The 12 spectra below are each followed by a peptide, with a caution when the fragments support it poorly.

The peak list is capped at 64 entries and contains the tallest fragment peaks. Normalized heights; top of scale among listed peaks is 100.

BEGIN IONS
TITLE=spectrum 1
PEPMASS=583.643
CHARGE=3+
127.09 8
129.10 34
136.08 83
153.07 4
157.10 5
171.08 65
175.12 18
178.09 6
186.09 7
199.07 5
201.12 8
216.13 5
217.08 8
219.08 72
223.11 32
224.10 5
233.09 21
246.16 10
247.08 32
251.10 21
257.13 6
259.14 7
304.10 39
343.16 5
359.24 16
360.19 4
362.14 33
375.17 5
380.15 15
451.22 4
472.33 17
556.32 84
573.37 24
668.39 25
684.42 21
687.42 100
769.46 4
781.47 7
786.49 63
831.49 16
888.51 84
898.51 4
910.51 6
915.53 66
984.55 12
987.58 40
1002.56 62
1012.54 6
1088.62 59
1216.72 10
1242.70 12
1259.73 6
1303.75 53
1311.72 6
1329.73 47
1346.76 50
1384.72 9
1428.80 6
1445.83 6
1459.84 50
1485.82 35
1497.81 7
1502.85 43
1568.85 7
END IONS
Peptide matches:
1. DMGVSK[Carbamyl]TVGFKPAGGVR (prob. 80%)
2. DMGVEKTVGFKPAGGVR via the M+1 peak (prob. 5%)
Assigned peaks, assuming the first: 175.12 [y1+], 556.32 [y6+], 684.42 [y7+], 831.49 [y8+], 888.51 [y9+], 987.58 [y10+], 1088.62 [y11+], 1259.73 [y12+], 1346.76 [y13+], 1445.83 [y14+], 1502.85 [y15+], 247.08 [b2+], 304.10 [b3+], 1242.70 [y12-NH3+], 1329.73 [y13-NH3+], 1428.80 [y14-NH3+], 1485.82 [y15-NH3+], 219.08 [a2+], 129.10 [int. GV-CO], 157.10 [int. GV], 186.09 [int. AGG], 201.12 [int. TV], 259.14 [int. SK[Carbamyl]], 360.19 [int. SK[Carbamyl]T], 375.17 [int. MGVS]

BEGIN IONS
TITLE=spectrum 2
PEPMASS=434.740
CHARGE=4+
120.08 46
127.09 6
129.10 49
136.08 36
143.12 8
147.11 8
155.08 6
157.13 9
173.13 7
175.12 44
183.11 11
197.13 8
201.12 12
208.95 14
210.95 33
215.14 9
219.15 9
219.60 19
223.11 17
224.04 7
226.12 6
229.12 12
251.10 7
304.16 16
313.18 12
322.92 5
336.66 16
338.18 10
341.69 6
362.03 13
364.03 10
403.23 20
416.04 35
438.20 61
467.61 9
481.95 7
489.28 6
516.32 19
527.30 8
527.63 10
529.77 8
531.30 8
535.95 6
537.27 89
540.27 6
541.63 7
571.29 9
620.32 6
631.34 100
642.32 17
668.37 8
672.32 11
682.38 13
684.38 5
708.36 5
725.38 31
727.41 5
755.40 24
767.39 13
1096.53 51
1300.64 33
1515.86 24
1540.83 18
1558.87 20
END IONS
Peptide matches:
1. LDGRPVM[Oxidation]IIGHQK[Carbamyl]GR (prob. 40%)
Assigned peaks: 175.12 [y1+], 531.30 [y4+], 668.37 [y5+], 725.38 [y6+], 541.63 [y14+++], 229.12 [b2+], 708.36 [y6-NH3+], 767.39 [b7-H2O+], 201.12 [a2+]

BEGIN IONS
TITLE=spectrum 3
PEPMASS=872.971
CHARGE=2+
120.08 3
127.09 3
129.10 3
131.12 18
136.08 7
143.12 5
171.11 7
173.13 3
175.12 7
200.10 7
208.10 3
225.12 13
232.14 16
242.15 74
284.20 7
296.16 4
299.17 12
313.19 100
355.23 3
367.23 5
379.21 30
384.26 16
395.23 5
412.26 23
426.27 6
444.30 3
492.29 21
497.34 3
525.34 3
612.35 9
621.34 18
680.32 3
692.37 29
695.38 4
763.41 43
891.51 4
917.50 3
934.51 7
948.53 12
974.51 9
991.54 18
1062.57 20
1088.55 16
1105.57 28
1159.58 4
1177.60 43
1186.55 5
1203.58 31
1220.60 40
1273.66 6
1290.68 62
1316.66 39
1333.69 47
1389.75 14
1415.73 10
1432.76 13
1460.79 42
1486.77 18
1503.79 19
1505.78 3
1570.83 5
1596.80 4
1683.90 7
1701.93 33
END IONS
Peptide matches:
1. LQAVLDNGK[Carbamyl]AAEIFGR (prob. 90%)
Elemental formula: C76H125N23O24; Backbone bonds with an ion: 14 of 15; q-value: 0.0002
Assigned peaks: 175.12 [y1+], 232.14 [y2+], 379.21 [y3+], 492.29 [y4+], 621.34 [y5+], 692.37 [y6+], 763.41 [y7+], 934.51 [y8+], 991.54 [y9+], 1105.57 [y10+], 1220.60 [y11+], 1333.69 [y12+], 1432.76 [y13+], 1503.79 [y14+], 242.15 [b2+], 313.19 [b3+], 412.26 [b4+], 525.34 [b5+], 1570.83 [b15+], 974.51 [y9-NH3+], 1088.55 [y10-NH3+], 1203.58 [y11-NH3+], 1316.66 [y12-NH3+], 1415.73 [y13-NH3+], 1486.77 [y14-NH3+], 225.12 [b2-NH3+], 296.16 [b3-NH3+], 395.23 [b4-NH3+], 384.26 [a4+], 497.34 [a5+], 143.12 [int. AV-CO], 171.11 [int. AV], 200.10 [int. QA], 284.20 [int. AVL], 299.17 [int. QAV], 120.08 [imm. F]

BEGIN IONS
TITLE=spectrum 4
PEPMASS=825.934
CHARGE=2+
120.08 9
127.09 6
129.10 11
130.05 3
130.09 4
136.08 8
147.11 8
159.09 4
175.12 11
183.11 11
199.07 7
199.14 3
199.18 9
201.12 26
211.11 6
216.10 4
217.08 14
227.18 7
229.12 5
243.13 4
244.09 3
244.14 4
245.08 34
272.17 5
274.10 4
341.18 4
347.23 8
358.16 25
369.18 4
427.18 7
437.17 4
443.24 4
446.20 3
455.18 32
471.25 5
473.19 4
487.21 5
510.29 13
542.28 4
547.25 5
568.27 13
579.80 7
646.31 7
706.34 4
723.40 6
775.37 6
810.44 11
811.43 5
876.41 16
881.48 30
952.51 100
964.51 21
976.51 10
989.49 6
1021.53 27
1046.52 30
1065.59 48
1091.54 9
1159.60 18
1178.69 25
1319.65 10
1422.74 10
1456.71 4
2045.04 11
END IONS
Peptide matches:
1. EVN[Deamidated]ELIAASNVYTVK (prob. 98%)
Elemental formula: C73H119N17O26; Backbone bonds with an ion: 10 of 14; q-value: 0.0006
Assigned peaks: 147.11 [y1+], 347.23 [y3+], 510.29 [y4+], 723.40 [y6+], 810.44 [y7+], 881.48 [y8+], 952.51 [y9+], 1065.59 [y10+], 1178.69 [y11+], 1422.74 [y13+], 229.12 [b2+], 473.19 [b4+], 129.10 [y1-H2O+], 130.09 [y1-NH3+], 211.11 [b2-H2O+], 455.18 [b4-H2O+], 568.27 [b5-H2O+], 201.12 [a2+], 199.18 [int. LI-CO], 217.08 [int. N[Deamidated]E-CO], 227.18 [int. LI], 243.13 [int. EL], 245.08 [int. N[Deamidated]E], 358.16 [int. N[Deamidated]EL], 471.25 [int. N[Deamidated]ELI], 136.08 [imm. Y]

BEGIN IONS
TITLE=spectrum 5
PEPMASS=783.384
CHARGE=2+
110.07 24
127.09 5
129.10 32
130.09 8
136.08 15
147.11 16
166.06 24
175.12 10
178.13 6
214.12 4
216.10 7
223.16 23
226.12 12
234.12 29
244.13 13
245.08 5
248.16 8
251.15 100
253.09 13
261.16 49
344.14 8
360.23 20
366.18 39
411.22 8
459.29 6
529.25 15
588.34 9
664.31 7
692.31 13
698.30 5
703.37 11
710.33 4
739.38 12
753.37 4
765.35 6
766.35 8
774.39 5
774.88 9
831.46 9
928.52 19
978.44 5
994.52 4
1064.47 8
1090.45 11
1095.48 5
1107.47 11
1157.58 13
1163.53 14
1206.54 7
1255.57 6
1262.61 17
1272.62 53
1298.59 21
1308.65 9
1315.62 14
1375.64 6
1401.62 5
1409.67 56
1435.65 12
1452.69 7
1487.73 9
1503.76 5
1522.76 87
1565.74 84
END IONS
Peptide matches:
1. LHDYYK[Carbamyl]DEVVNK (prob. 90%)
Elemental formula: C70H104N18O23; Backbone bonds with an ion: 11 of 11; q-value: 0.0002
Assigned peaks: 147.11 [y1+], 261.16 [y2+], 360.23 [y3+], 459.29 [y4+], 588.34 [y5+], 703.37 [y6+], 1315.62 [y10+], 1452.69 [y11+], 251.15 [b2+], 366.18 [b3+], 529.25 [b4+], 692.31 [b5+], 978.44 [b7+], 1107.47 [b8+], 1206.54 [b9+], 710.33 [b11++], 129.10 [y1-H2O+], 130.09 [y1-NH3+], 244.13 [y2-NH3+], 1298.59 [y10-NH3+], 1435.65 [y11-NH3+], 1090.45 [b8-NH3+], 223.16 [a2+], 664.31 [a5+], 774.39 [precursor-H2O++], 774.88 [precursor-NH3++], 214.12 [int. VN], 245.08 [int. DE], 253.09 [int. HD], 110.07 [imm. H], 136.08 [imm. Y]

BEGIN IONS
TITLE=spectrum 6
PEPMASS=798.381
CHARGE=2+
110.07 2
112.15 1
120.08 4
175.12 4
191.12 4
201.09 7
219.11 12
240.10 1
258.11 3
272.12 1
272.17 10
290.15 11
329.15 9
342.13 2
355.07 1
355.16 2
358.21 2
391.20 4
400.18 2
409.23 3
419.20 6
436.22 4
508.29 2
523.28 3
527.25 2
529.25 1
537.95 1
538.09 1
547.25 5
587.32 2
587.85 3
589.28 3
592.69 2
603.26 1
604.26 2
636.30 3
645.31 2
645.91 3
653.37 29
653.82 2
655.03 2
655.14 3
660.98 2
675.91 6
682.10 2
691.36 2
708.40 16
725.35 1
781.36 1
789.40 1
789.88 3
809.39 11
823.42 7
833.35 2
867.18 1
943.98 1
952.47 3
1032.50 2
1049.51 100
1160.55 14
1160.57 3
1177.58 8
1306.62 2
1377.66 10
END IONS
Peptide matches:
1. FAAEQPEN[Deamidated]GKNHPR (prob. 99%)
Elemental formula: C68H102N22O23; Backbone bonds with an ion: 11 of 13; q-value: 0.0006
Assigned peaks: 175.12 [y1+], 272.17 [y2+], 409.23 [y3+], 523.28 [y4+], 708.40 [y6+], 823.42 [y7+], 952.47 [y8+], 1049.51 [y9+], 1177.58 [y10+], 1306.62 [y11+], 653.82 [y11++], 1377.66 [y12+], 219.11 [b2+], 290.15 [b3+], 419.20 [b4+], 547.25 [b5+], 691.36 [y6-NH3+], 1032.50 [y9-NH3+], 1160.55 [y10-NH3+], 645.31 [y11-NH3++], 529.25 [b5-H2O+], 191.12 [a2+], 391.20 [a4+], 789.88 [precursor-NH3++], 201.09 [int. AE], 240.10 [int. EQ-H2O], 258.11 [int. EQ], 272.12 [int. AAE], 329.15 [int. AEQ], 342.13 [int. PEN[Deamidated]], 355.16 [int. EQP], 400.18 [int. AAEQ], 110.07 [imm. H], 120.08 [imm. F]

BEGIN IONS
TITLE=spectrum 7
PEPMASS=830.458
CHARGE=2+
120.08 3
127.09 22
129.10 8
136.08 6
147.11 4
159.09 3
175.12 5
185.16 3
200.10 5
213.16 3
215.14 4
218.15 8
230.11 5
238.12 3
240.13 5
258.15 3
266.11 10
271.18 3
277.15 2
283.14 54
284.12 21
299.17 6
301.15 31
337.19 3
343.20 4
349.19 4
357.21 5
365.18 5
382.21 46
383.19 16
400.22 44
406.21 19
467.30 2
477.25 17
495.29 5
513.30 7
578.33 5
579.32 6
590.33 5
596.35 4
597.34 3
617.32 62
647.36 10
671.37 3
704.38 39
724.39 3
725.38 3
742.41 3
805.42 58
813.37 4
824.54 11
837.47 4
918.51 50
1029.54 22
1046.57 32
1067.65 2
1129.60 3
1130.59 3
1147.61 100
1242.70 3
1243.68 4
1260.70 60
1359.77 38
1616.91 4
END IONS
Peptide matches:
1. EK[Carbamyl]VITQLTGGLAGMAK (prob. 90%)
Elemental formula: C71H126N20O23S; Backbone bonds with an ion: 14 of 15
Assigned peaks: 147.11 [y1+], 218.15 [y2+], 349.19 [y3+], 406.21 [y4+], 477.25 [y5+], 590.33 [y6+], 647.36 [y7+], 704.38 [y8+], 805.42 [y9+], 918.51 [y10+], 1046.57 [y11+], 1147.61 [y12+], 1260.70 [y13+], 1359.77 [y14+], 301.15 [b2+], 400.22 [b3+], 513.30 [b4+], 742.41 [b6+], 129.10 [y1-H2O+], 1029.54 [y11-NH3+], 1129.60 [y12-H2O+], 1130.59 [y12-NH3+], 1242.70 [y13-H2O+], 1243.68 [y13-NH3+], 283.14 [b2-H2O+], 284.12 [b2-NH3+], 382.21 [b3-H2O+], 383.19 [b3-NH3+], 495.29 [b4-H2O+], 596.35 [b5-H2O+], 724.39 [b6-H2O+], 725.38 [b6-NH3+], 185.16 [int. VI-CO], 213.16 [int. VI], 215.14 [int. IT], 230.11 [int. TQ], 271.18 [int. K[Carbamyl]V], 299.17 [int. GGLA], 343.20 [int. ITQ]

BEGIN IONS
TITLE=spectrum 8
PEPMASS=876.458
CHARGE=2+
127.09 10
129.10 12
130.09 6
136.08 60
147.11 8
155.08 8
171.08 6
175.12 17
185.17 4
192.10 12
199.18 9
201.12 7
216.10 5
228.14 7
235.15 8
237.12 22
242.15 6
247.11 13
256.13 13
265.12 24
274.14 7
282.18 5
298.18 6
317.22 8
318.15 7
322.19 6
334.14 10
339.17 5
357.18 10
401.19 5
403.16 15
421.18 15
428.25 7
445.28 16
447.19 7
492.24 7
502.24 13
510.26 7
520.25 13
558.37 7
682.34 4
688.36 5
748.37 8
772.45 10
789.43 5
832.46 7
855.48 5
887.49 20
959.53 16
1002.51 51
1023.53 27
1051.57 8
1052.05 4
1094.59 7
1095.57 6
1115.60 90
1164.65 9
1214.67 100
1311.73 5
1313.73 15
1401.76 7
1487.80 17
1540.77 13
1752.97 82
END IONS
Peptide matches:
1. YTSSVVIDDS[Formyl]VIQGIK (prob. 85%)
Elemental formula: C77H126N18O28; Backbone bonds with an ion: 11 of 15; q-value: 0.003
Assigned peaks: 147.11 [y1+], 317.22 [y3+], 445.28 [y4+], 558.37 [y5+], 772.45 [y7+], 887.49 [y8+], 1002.51 [y9+], 1115.60 [y10+], 1214.67 [y11+], 1313.73 [y12+], 1487.80 [y14+], 265.12 [b2+], 129.10 [y1-H2O+], 130.09 [y1-NH3+], 428.25 [y4-NH3+], 247.11 [b2-H2O+], 334.14 [b3-H2O+], 421.18 [b4-H2O+], 520.25 [b5-H2O+], 237.12 [a2+], 242.15 [int. IQ], 256.13 [int. SSV-H2O], 274.14 [int. SSV], 136.08 [imm. Y]

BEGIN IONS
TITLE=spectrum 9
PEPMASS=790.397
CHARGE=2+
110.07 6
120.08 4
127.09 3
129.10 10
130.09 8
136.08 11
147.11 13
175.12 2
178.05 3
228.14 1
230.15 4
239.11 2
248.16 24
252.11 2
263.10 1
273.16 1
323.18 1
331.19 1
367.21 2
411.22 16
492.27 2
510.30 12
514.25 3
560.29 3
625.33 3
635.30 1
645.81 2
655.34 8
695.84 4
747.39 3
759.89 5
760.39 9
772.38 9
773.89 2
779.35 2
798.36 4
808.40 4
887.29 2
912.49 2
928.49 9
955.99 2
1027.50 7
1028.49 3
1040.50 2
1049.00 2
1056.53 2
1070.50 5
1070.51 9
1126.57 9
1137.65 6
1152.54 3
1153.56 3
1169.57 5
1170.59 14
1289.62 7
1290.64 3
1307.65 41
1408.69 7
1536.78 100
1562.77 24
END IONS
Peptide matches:
1. K[Carbamyl]THNQGVFDVYTK (prob. 65%)
2. [Carbamyl]-KTHNQGVFDVYTK (prob. 25%)
Assigned peaks, assuming the first: 147.11 [y1+], 248.16 [y2+], 411.22 [y3+], 510.30 [y4+], 625.33 [y5+], 772.38 [y6+], 928.49 [y8+], 1056.53 [y9+], 1170.59 [y10+], 1307.65 [y11+], 1408.69 [y12+], 273.16 [b2+], 808.40 [b7+], 1070.50 [b9+], 1169.57 [b10+], 129.10 [y1-H2O+], 130.09 [y1-NH3+], 230.15 [y2-H2O+], 492.27 [y4-H2O+], 1153.56 [y10-NH3+], 1289.62 [y11-H2O+], 645.81 [y11-NH3++], 695.84 [y12-H2O++], 635.30 [b5-NH3+], 1152.54 [b10-NH3+], 239.11 [int. TH], 252.11 [int. HN], 263.10 [int. FD], 110.07 [imm. H], 120.08 [imm. F], 136.08 [imm. Y]

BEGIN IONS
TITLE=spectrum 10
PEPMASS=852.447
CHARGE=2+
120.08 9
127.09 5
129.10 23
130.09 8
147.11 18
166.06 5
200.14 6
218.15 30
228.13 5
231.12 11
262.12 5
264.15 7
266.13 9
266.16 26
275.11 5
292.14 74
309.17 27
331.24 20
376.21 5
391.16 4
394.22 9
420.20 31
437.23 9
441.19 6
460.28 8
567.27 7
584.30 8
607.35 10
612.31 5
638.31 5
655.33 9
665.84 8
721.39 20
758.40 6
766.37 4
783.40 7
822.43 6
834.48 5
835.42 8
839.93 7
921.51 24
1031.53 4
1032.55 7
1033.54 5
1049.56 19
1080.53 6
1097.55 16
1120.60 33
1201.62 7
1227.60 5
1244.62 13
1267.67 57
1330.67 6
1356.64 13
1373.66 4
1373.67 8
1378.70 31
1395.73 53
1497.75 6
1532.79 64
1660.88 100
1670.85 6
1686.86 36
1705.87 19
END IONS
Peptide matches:
1. [Carbamyl]-KHQFAQSLNFEIAK (prob. 75%)
2. K[Carbamyl]HQFAQSLNFEIAK (prob. 10%)
Assigned peaks, assuming the first: 147.11 [y1+], 218.15 [y2+], 331.24 [y3+], 460.28 [y4+], 607.35 [y5+], 721.39 [y6+], 834.48 [y7+], 921.51 [y8+], 1049.56 [y9+], 1120.60 [y10+], 1267.67 [y11+], 1395.73 [y12+], 1532.79 [y13+], 309.17 [b2+], 437.23 [b3+], 584.30 [b4+], 655.33 [b5+], 783.40 [b6+], 1097.55 [b9+], 1244.62 [b10+], 1373.66 [b11+], 129.10 [y1-H2O+], 130.09 [y1-NH3+], 200.14 [y2-H2O+], 1378.70 [y12-NH3+], 292.14 [b2-NH3+], 420.20 [b3-NH3+], 567.27 [b4-NH3+], 638.31 [b5-NH3+], 1080.53 [b9-NH3+], 1227.60 [b10-NH3+], 1356.64 [b11-NH3+], 228.13 [int. LN], 262.12 [int. NF], 266.13 [int. HQ], 391.16 [int. NFE], 120.08 [imm. F]

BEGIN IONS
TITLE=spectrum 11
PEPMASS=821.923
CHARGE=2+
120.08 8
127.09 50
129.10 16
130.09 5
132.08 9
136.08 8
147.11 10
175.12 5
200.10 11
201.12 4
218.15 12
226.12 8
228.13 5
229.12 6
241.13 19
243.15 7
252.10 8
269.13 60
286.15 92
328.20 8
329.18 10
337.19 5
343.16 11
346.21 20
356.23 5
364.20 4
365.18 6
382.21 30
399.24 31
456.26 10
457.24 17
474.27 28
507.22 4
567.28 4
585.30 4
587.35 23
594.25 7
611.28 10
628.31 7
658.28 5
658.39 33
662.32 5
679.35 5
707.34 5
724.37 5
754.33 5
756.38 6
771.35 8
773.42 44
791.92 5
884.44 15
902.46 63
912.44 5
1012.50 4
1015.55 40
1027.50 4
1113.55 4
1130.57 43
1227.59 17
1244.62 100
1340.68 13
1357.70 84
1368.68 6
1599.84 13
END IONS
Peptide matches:
1. NK[Carbamyl]LNDLEDALQQAK (prob. 90%)
Elemental formula: C68H115N21O26; Backbone bonds with an ion: 12 of 13; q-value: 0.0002
Assigned peaks: 147.11 [y1+], 218.15 [y2+], 346.21 [y3+], 474.27 [y4+], 587.35 [y5+], 658.39 [y6+], 773.42 [y7+], 902.46 [y8+], 1015.55 [y9+], 1130.57 [y10+], 1244.62 [y11+], 1357.70 [y12+], 679.35 [y12++], 286.15 [b2+], 399.24 [b3+], 628.31 [b5+], 585.30 [b10++], 129.10 [y1-H2O+], 130.09 [y1-NH3+], 201.12 [y2-NH3+], 328.20 [y3-H2O+], 329.18 [y3-NH3+], 456.26 [y4-H2O+], 457.24 [y4-NH3+], 884.44 [y8-H2O+], 1113.55 [y10-NH3+], 1227.59 [y11-NH3+], 1340.68 [y12-NH3+], 269.13 [b2-NH3+], 382.21 [b3-NH3+], 611.28 [b5-NH3+], 724.37 [b6-NH3+], 200.10 [int. QA], 228.13 [int. LN], 229.12 [int. DL], 343.16 [int. LND]

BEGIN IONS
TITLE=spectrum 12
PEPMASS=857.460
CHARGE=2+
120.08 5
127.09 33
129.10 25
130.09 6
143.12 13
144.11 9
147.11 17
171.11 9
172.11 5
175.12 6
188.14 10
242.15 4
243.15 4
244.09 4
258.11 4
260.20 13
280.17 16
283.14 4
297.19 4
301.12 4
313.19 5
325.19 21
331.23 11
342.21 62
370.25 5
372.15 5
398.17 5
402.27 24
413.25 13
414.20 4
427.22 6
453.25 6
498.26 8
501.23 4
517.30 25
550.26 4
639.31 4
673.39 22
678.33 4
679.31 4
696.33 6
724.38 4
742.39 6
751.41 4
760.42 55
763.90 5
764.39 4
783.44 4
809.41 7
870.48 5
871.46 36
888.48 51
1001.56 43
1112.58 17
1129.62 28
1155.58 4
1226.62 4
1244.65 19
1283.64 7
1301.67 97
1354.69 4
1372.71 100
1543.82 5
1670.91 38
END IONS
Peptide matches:
1. GLK[Carbamyl]AGDQIQSGVDAAIK (prob. 90%)
Elemental formula: C72H124N22O26; Backbone bonds with an ion: 14 of 16; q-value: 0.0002
Assigned peaks: 147.11 [y1+], 260.20 [y2+], 331.23 [y3+], 402.27 [y4+], 517.30 [y5+], 673.39 [y7+], 760.42 [y8+], 888.48 [y9+], 1001.56 [y10+], 1129.62 [y11+], 1244.65 [y12+], 1301.67 [y13+], 1372.71 [y14+], 1543.82 [y15+], 171.11 [b2+], 342.21 [b3+], 413.25 [b4+], 129.10 [y1-H2O+], 130.09 [y1-NH3+], 870.48 [y9-H2O+], 871.46 [y9-NH3+], 1354.69 [y14-H2O+], 325.19 [b3-NH3+], 453.25 [b5-NH3+], 696.33 [b7-NH3+], 809.41 [b8-NH3+], 143.12 [a2+], 242.15 [int. QI], 243.15 [int. K[Carbamyl]A], 244.09 [int. DQ], 258.11 [int. DAA], 301.12 [int. GDQ], 372.15 [int. AGDQ], 414.20 [int. GDQI]

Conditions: In terms of species, the sample is from Enterobacter cloacae. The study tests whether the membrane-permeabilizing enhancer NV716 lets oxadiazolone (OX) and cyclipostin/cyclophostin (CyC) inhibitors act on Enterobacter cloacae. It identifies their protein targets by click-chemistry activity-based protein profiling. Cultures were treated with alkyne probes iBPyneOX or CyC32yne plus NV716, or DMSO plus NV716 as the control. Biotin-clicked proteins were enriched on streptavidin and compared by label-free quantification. Protein digestion was performed with trypsin. Note that the instrument was Q Exactive Plus. Processing: isotope clusters collapsed and converted to charge 1; other peaks left as measured.